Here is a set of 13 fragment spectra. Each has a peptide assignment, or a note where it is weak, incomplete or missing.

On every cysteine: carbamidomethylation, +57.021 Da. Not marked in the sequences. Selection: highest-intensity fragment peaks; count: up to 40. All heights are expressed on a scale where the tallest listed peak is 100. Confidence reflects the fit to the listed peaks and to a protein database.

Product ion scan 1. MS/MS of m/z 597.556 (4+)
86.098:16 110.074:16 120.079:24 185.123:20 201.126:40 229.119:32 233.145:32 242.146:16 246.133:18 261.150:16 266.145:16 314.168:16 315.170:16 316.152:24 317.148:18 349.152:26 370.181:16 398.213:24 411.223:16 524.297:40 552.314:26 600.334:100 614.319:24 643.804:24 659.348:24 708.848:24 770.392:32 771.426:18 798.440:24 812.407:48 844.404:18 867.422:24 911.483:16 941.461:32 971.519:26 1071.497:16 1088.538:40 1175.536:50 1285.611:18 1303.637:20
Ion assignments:
- 86.098: Imm-L/I
- 110.074: Imm-H
- 120.079: Imm-F
- 314.168: b3
- 398.213: y3
- 411.223: b4
- 643.804: y11-NH3²⁺
- 708.848: y12²⁺
- 941.461: y8
- 971.519: b9
- 1071.497: y9-NH3
- 1088.538: y9
- 1285.611: y11-H2O
- 1303.637: y11
Candidate: VVDPIVSNFLQSFETAIEHNK - 90%
Calculated mass: 2386.2169 Da | Bonds covered: 7 of 20 | Order not shown by the fragments: V1-D3, I5-F9, Q11-S12, E14-E18, H19-K21

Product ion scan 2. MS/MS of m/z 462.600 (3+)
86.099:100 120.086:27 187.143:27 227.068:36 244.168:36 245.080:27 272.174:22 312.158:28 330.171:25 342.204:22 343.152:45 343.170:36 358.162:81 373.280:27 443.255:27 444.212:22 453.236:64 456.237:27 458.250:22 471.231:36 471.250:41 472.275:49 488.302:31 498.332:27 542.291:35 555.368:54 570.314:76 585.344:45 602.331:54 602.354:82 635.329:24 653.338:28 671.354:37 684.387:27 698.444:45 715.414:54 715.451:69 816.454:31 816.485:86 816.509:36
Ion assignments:
- 86.099: Imm-L/I
- 187.143: y3²⁺
- 227.068: b2-H2O
- 245.080: b2
- 330.171: a3
- 342.204: int DIL
- 358.162: b3
- 373.280: y3
- 444.212: int TLND
- 453.236: b4-H2O
- 471.250: b4
- 488.302: y4
- 570.314: b5
- 602.354: y5
- 653.338: b6-H2O
- 671.354: b6
- 816.485: y7
Candidate: EDILVTLNDLIK - 90%
Calculated mass: 1384.7813 Da | Bonds covered: 8 of 11 | Order not shown by the fragments: E1-D2, L10-K12

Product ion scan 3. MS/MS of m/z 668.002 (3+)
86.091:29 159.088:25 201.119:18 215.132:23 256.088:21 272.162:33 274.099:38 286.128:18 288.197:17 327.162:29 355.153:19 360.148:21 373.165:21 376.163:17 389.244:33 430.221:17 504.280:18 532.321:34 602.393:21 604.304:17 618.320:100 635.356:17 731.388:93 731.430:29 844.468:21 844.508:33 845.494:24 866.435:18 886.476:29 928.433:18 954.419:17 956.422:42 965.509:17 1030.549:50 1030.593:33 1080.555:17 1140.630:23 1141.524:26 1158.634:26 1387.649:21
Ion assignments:
- 159.088: Imm-W
- 256.088: b3-H2O
- 274.099: b3
- 288.197: y2
- 355.153: b4-H2O
- 373.165: b4
- 389.244: y3
- 618.320: y5
- 731.388: y6
- 844.468: y7
- 954.419: b9-H2O
- 1030.549: y8
Candidate: GDTVIDGWQWLINDTLR - 90%
Calculated mass: 2000.9956 Da | Bonds covered: 8 of 16 | Order not shown by the fragments: G1-T3, I5-Q9, N13-D14, L16-R17

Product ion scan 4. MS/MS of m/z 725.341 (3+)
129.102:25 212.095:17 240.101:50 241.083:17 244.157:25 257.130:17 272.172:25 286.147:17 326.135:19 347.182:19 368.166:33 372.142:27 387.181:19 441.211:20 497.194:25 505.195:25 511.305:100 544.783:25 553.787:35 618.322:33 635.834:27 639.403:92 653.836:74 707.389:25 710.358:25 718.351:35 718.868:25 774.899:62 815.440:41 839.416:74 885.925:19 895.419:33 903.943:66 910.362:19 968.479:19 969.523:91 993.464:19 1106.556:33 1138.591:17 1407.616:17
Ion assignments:
- 240.101: b2
- 272.172: y2
- 368.166: b3
- 497.194: b4
- 511.305: y5
- 544.783: y11-H2O²⁺
- 553.787: y11²⁺
- 618.322: y12²⁺
- 639.403: y6
- 653.836: y13²⁺
- 718.351: y14²⁺
- 774.899: y15²⁺
- 839.416: y16²⁺
- 895.419: y17-NH3²⁺
- 903.943: y17²⁺
- 969.523: y10
- 1106.556: y11
Candidate: (-17.03)-QQQEELEAEHGTGDKPAAPR - 99%
Calculated mass: 2173.0036 Da | Bonds covered: 12 of 19 | Order not shown by the fragments: Q1-Q2, G11-D14, P16-A18, P19-R20

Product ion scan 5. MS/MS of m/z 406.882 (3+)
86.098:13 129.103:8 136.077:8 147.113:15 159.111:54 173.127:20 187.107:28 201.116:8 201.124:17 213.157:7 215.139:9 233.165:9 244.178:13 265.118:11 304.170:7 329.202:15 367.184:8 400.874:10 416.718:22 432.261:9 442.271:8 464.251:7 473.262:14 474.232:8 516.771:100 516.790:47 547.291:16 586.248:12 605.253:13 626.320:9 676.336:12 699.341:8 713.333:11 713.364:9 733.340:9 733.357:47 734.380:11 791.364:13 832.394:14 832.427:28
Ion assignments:
- 86.098: Imm-L/I
- 129.103: y1-H2O
- 147.113: y1
- 159.111: a2
- 187.107: b2
- 201.124: int SL
- 367.184: y6²⁺
- 416.718: y7²⁺
- 432.261: y3
- 464.251: y8-H2O²⁺
- 473.262: y8²⁺
- 516.771: y9²⁺
- 547.291: y4
- 676.336: y5
- 733.357: y6
- 832.427: y7
Candidate: SVSLVGEDERK - 99%
Calculated mass: 1217.6252 Da | Bonds covered: 8 of 10 | Order not shown by the fragments: S1-V2, E9-R10

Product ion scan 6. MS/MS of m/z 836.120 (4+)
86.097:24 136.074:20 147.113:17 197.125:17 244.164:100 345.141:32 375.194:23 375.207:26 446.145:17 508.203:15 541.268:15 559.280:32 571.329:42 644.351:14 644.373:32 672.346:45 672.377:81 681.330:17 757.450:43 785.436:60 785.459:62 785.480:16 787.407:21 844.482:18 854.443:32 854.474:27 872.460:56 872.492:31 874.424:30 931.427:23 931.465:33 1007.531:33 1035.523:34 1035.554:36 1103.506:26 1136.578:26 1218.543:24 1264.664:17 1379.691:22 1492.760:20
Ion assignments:
- 86.097: Imm-L/I
- 136.074: Imm-Y
- 147.113: y1
- 244.164: y2
- 345.141: int TQD
- 375.207: y3
- 508.203: int YTQD
- 541.268: b5-H2O
- 559.280: b5
- 571.329: y5
- 644.373: a6
- 672.377: b6
- 681.330: b12-H2O²⁺
- 785.459: b7
- 787.407: y7
- 854.474: b8-H2O
- 872.492: b8
- 874.424: y8
- 931.465: y9
- 1035.554: b9
- 1103.506: y11
- 1136.578: b10
- 1218.543: y12
- 1264.664: b11
- 1379.691: b12
- 1492.760: b13
Candidate: REVSSLLSYTQDLTGDGDGEDGDGSDTPVMPK - 99%
Calculated mass: 3340.4889 Da | Bonds covered: 18 of 31 | Order not shown by the fragments: R1-S5, T14-E20, G22-D23, D26-T27, P28-V29

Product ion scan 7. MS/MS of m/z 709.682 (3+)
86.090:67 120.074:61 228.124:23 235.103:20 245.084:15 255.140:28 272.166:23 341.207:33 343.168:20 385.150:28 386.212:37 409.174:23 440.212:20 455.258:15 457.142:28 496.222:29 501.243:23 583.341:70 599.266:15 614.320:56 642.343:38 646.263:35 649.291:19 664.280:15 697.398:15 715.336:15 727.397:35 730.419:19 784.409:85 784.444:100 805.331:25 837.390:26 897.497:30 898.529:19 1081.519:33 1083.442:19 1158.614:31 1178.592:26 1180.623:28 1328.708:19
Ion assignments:
- 255.140: y2-NH3
- 272.166: y2
- 385.150: b3-H2O
- 386.212: y3
- 440.212: int LDNP
- 501.243: y4
- 614.320: y5
- 646.263: b5-H2O
- 664.280: b5
- 727.397: y6
- 784.444: y7
- 805.331: b7-NH3
- 897.497: y8
- 1083.442: b9
- 1158.614: y10
Candidate: ECINFASFNFLGLLDNPR - 90%
Calculated mass: 2126.0255 Da | Bonds covered: 10 of 17 | Order not shown by the fragments: E1-F5, A6-F8, P17-R18

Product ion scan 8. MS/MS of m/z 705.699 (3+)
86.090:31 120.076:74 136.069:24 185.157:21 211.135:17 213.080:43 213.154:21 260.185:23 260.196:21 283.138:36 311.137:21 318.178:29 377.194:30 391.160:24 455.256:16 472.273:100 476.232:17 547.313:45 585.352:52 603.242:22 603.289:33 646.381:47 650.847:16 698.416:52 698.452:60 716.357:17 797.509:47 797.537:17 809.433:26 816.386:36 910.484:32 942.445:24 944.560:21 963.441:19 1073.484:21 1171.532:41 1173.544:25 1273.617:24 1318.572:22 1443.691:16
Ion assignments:
- 213.154: b2
- 260.196: y2
- 391.160: int FEN
- 455.256: y4-NH3
- 472.273: y4
- 585.352: y5
- 650.847: y12²⁺
- 698.452: y6
- 797.509: y7
- 944.560: y8
- 1171.532: b11
- 1318.572: b12
Candidate: IVFENPDPSDGFVLIPDLK - 90%
Calculated mass: 2114.0936 Da | Bonds covered: 8 of 18 | Order not shown by the fragments: I1-V2, F3-D7, P8-G11, P16-D17, L18-K19

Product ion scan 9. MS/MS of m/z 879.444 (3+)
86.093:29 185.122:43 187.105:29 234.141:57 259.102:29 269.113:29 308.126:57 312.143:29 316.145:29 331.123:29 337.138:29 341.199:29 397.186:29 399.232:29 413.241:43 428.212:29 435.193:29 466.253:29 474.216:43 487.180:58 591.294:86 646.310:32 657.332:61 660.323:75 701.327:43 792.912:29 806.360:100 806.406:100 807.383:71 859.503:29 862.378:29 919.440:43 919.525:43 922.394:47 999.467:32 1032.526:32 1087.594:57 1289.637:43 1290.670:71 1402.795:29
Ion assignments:
- 86.093: Imm-L/I
- 187.105: b2
- 234.141: y2
- 591.294: y5
- 922.394: b9
- 1289.637: y11
Candidate: VSSAQMGFNLQALLEQLSQDELSK - 60%

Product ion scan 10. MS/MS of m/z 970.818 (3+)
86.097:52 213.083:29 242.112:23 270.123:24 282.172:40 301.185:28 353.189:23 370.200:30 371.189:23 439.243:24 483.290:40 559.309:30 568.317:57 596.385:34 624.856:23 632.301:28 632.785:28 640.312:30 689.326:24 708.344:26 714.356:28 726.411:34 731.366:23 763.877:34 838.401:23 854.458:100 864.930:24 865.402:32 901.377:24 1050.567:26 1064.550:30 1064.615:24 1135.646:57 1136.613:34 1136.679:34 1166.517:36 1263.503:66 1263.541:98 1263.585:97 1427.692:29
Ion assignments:
- 86.097: Imm-L/I
- 353.189: y6²⁺
- 483.290: b4
- 559.309: y5-NH3
- 596.385: b5
- 854.458: b7
- 865.402: y7
- 1064.615: b9
- 1135.646: b10
- 1166.517: y9
- 1263.585: y10
Candidate: ILQQIEEPLALASGALPDWCEQLTSK - 90%
Calculated mass: 2909.4845 Da | Bonds covered: 9 of 25 | Order not shown by the fragments: I1-Q4, P8-L9, L11-L16, D18-W19, E21-K26

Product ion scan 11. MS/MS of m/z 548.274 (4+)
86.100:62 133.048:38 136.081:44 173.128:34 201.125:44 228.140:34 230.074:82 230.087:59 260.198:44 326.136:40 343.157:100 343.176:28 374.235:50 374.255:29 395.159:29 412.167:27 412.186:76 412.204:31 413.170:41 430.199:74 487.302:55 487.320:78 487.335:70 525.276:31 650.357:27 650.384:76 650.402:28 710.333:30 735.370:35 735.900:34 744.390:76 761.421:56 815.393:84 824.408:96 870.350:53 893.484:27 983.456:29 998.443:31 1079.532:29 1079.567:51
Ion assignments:
- 230.074: b2
- 260.198: y2
- 326.136: b3-NH3
- 343.157: b3
- 374.235: y3
- 412.186: b4-H2O
- 413.170: b4-NH3
- 430.199: b4
- 487.320: y4
- 525.276: b5-H2O
- 650.384: y5
- 744.390: y13²⁺
- 761.421: y6-NH3
- 815.393: y14-H2O²⁺
- 824.408: y14²⁺
- 893.484: y7
- 1079.567: y9
Candidate: NDLSICGTLHSVDQYLNIK - 99%
Calculated mass: 2189.0787 Da | Bonds covered: 11 of 18 | Order not shown by the fragments: N1-D2, G7-H10, S11-V12, D13-Q14, I18-K19

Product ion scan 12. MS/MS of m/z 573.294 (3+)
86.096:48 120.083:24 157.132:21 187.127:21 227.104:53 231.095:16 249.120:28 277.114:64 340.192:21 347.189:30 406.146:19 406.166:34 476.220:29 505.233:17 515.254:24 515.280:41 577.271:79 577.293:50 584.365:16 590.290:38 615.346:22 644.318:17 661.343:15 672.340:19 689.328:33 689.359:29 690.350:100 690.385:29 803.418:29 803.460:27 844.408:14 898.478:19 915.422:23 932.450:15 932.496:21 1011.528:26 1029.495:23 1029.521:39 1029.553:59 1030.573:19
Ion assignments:
- 86.096: Imm-L/I
- 120.083: Imm-F
- 157.132: a2
- 340.192: int PEL
- 347.189: y3
- 406.166: int FEE
- 505.233: int FEEV
- 515.280: y9²⁺
- 577.293: y5
- 590.290: b5
- 689.359: b6
- 690.385: y6
- 803.460: y7
- 932.496: y8
- 1011.528: y9-H2O
- 1029.553: y9
Candidate: ALFEEVPELLTEAEK - 90%
Calculated mass: 1716.8822 Da | Bonds covered: 7 of 14 | Order not shown by the fragments: A1-E5, T11-E12, A13-K15

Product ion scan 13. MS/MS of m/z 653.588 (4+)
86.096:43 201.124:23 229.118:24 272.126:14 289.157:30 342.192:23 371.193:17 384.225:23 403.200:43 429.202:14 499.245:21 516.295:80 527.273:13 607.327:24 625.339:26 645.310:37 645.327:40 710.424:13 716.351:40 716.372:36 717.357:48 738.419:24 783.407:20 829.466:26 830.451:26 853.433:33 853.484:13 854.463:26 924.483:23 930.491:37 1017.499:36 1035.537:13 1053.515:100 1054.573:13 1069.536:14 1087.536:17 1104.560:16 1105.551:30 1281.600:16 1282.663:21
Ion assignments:
- 86.096: Imm-L/I
- 201.124: int SL
- 229.118: int LD
- 289.157: y3
- 384.225: b4
- 403.200: y4
- 516.295: y5
- 527.273: b11²⁺
- 607.327: b7-H2O
- 625.339: b7
- 645.327: y6
- 710.424: a8
- 716.372: y7
- 738.419: b8
- 853.433: b9
- 924.483: b10
- 930.491: y9
- 1035.537: b11-H2O
- 1053.515: b11
- 1087.536: y11-NH3
- 1104.560: y11
- 1105.551: y22-H2O²⁺
Candidate: GGLRPGSLDAEIDLLSSTLAELNGGR - 90%
Calculated mass: 2610.3613 Da | Bonds covered: 13 of 25 | Order not shown by the fragments: G1-R4, P5-S7, I12-L15, T18-L19, G24-R26

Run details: Species sampled: Homo sapiens. Tryptic digest of 4 µg cell lysate injected directly onto a 2 m, 100 µm i.d. monolithic silica C18 capillary column; 8 h gradient at 500 nL/min; TripleTOF 5600. Cleavage enzyme: trypsin. Instrument for these spectra: TripleTOF 5600.